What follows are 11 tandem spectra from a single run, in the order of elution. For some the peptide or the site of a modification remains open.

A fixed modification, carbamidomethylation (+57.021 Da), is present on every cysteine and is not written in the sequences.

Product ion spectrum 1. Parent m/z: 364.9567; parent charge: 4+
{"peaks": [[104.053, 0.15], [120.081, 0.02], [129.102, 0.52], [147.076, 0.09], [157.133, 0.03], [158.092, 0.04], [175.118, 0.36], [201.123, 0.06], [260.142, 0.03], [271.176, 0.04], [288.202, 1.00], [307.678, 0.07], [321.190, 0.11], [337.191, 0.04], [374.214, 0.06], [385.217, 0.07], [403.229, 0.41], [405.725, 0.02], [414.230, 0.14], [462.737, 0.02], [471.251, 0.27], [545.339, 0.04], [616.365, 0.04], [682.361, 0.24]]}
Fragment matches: y1 (175.12), y2 (288.20), y3 (403.23), b2 (260.14), b7 2+ (414.23), b8 2+ (471.25), y1-NH3 (158.09), y2-NH3 (271.18), y3-H2O (385.22), b8-NH3 2+ (462.74), Imm-M (104.05)
Top hit: MKSQRPVNLDLR
Estimated confidence: 0.99

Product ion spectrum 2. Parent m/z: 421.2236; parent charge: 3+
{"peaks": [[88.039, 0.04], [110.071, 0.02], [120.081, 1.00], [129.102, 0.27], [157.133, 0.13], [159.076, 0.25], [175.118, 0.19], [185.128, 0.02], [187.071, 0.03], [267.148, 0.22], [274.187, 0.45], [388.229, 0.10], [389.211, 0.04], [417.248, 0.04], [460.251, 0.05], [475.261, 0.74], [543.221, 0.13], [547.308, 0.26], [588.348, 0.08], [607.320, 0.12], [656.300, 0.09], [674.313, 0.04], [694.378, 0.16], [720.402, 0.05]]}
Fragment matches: y1 (175.12), y2 (274.19), y3 (388.23), y4 (475.26), y5 (588.35), b2 (187.07), b6 (674.31), b5-H2O (543.22), b6-H2O (656.30), a2 (159.08), Imm-D (88.04)
Top hit: EGKMDLLSNVR
Estimated confidence: 0.99
Likely interfering peptide: DANDKLFADVR (3+), giving y3 (389.21), y4 (460.25), y5 (607.32), y6 (720.40)

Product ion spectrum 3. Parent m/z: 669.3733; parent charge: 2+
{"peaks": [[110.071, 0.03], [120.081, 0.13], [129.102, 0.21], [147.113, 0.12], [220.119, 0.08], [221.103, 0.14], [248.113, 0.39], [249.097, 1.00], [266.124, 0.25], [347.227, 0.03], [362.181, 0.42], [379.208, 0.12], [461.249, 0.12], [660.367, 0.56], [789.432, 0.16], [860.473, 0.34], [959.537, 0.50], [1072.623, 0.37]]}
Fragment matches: y1 (147.11), y3 (347.23), y7 (789.43), y8 (860.47), y9 (959.54), y10 (1072.62), b2 (266.12), b3 (379.21), y1-H2O (129.10), b2-H2O (248.11), b2-NH3 (249.10), b3-NH3 (362.18), b4-NH3 (461.25), precursor-H2O 2+ (660.37), Imm-H (110.07)
Top hit: QHIVAALEESLK
Estimated confidence: 0.99

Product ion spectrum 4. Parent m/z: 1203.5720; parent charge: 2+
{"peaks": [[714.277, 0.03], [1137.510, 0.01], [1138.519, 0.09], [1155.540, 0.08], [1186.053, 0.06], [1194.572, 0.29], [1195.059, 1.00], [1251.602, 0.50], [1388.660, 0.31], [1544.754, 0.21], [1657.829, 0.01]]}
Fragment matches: y11 (1251.60), y12 (1388.66), y14 (1544.75), y15 (1657.83), b10 (1155.54), b10-NH3 (1138.52), precursor-H2O 2+ (1194.57), precursor-NH3 2+ (1195.06)
Top hit: QQFDETIGVHPTAAEEFVTMR
Estimated confidence: 0.60

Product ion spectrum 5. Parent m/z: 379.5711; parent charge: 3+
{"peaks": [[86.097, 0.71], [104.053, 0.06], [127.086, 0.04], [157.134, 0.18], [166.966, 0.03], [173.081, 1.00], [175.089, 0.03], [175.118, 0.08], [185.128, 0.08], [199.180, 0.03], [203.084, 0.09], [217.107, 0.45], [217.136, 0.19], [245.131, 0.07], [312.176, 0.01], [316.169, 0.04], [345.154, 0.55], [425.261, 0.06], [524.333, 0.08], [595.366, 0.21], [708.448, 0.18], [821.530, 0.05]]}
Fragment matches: y1 (175.12), y2 (312.18), y3 (425.26), y4 (524.33), y5 (595.37), y6 (708.45), y7 (821.53), b2 (185.13), b3 (316.17), a2 (157.13), int. AM-CO (175.09), int. AM (203.08), int. ML-CO (217.14), int. ML (245.13), Imm-L/I (86.10), Imm-M (104.05)
Top hit: LAMLLAVLHR
Estimated confidence: 0.99

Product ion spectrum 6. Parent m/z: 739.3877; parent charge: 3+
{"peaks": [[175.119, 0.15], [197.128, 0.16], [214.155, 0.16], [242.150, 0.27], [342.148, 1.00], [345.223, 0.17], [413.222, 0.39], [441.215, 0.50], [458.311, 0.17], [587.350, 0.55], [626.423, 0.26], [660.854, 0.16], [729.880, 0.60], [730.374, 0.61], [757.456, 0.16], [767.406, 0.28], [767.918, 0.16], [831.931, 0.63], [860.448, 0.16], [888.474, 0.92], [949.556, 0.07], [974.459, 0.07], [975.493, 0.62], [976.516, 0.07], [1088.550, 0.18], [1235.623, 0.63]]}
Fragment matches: y6 (626.42), y9 (949.56), y12 2+ (660.85), y14 2+ (767.41), y15 2+ (831.93), y16 2+ (888.47), b3 (342.15), b4 (441.22), a4 (413.22)
Top hit: (-17.03)-QVMVLENVSFHHADGPLLVK
Estimated confidence: 0.90

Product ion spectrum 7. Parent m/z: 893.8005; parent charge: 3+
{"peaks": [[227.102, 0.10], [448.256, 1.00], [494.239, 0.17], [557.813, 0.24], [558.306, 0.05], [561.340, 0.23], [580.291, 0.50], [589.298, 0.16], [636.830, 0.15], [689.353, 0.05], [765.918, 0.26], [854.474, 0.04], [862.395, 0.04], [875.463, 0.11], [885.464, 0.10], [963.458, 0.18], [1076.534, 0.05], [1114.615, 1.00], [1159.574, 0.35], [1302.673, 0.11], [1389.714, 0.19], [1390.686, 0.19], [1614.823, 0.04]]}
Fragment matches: y4 (448.26), y5 (561.34), y10 (1114.62), y10 2+ (557.81), y12 (1302.67), y13 (1389.71), b5 (494.24), b9 (862.40), b10 (963.46), b11 (1076.53), b12 2+ (589.30), b14 2+ (689.35), b12-H2O (1159.57), b12-H2O 2+ (580.29), b13-H2O 2+ (636.83), int. PE (227.10)
Top hit: DIHGAPVGDTLTLSSTPEVEVLPGFK
Estimated confidence: 0.90

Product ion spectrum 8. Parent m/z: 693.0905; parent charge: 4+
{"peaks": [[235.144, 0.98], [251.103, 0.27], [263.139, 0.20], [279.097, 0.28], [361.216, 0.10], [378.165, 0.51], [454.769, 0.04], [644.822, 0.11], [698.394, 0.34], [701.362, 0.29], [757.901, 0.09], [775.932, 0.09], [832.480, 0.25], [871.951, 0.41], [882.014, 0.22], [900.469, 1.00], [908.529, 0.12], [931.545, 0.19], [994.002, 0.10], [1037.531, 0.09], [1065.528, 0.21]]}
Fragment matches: y3 (361.22), y8 (900.47), y9 (1037.53), y12 2+ (644.82), y13 2+ (701.36), y14 2+ (757.90), y16 2+ (871.95), y20 2+ (1065.53), b2 (263.14), b3 (378.17), a2 (235.14), int. DY-CO (251.10), int. DY (279.10)
Top hit: YVDYVGSWGPMILGHGHPDVLDSVR
Estimated confidence: 0.90

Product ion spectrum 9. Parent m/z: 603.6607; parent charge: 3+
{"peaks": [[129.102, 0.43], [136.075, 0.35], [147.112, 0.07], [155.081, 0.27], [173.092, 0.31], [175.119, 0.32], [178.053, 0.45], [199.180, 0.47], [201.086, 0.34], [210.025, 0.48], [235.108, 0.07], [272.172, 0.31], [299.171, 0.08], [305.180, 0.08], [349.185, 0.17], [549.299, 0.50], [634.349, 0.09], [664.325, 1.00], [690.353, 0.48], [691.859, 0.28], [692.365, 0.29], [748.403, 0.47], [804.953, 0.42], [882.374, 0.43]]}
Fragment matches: y1 (175.12), y10 2+ (634.35), y11 2+ (691.86), y12 2+ (748.40), y13 2+ (804.95), b2 (201.09), a2 (173.09), y11 2+ M+1 (692.37)
Top hit: AELLDLLEMELAHRR
Estimated confidence: 0.45
Not ruled out: AELIDLLEMELAHRR (prob. 0.45)
Likely interfering peptide: GYRDFQDFLDSLSSR (3+), giving y3 (349.19), y5 (549.30), y6 (664.33), b7 (882.37)

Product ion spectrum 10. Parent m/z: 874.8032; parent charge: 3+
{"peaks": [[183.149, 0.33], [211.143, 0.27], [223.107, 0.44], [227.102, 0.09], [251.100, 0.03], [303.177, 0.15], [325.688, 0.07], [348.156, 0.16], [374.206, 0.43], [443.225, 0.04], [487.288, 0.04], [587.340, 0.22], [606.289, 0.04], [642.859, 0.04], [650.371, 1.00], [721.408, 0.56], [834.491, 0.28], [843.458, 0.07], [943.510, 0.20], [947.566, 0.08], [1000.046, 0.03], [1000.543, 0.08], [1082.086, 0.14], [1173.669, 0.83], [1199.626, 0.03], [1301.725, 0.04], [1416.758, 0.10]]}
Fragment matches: y3 (303.18), y6 (650.37), y6 2+ (325.69), y7 (721.41), y8 (834.49), y9 (947.57), y11 (1173.67), y11 2+ (587.34), y12 (1301.73), y13 (1416.76), y18 2+ (943.51), y19 2+ (1000.05), b2 (251.10), b3 (348.16), y12-NH3 2+ (642.86), b4-H2O (443.23), b5-H2O (606.29), a2 (223.11), int. PI-CO (183.15), int. PI (211.14), int. PE (227.10), int. YPI (374.21), int. PIYI (487.29), y19 2+ M+1 (1000.54)
Top hit: SYPIYIGEGLLDQPELLAPHIAGR
Estimated confidence: 0.99

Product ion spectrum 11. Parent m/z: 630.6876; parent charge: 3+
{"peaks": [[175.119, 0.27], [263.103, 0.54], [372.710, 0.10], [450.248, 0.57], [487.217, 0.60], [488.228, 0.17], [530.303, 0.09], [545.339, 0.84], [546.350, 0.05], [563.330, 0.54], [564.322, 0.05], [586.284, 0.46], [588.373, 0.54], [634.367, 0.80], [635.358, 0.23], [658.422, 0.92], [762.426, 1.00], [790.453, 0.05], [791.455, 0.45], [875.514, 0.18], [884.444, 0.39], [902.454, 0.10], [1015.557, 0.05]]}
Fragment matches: y1 (175.12), y3 (450.25), y4 (563.33), y5 (634.37), y6 (762.43), y7 (875.51), b8 (902.45), b9 (1015.56), b8-H2O (884.44)
Top hit: VPFTELQSLLQAIFQR
Estimated confidence: 0.90

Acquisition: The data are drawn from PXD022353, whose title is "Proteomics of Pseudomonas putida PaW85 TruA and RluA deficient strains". Sample organism: Pseudomonas putida KT2440. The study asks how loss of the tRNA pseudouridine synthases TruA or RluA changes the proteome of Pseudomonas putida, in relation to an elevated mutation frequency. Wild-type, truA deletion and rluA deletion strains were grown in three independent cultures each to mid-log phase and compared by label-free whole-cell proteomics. Sample details: strain: PaW85 (KT2440 isogenic); material: whole cells; genotype: truA deletion; medium: M9 glucose + casamino acids; time: mid-log phase. Protease used: trypsin. Instrument = LTQ Orbitrap XL.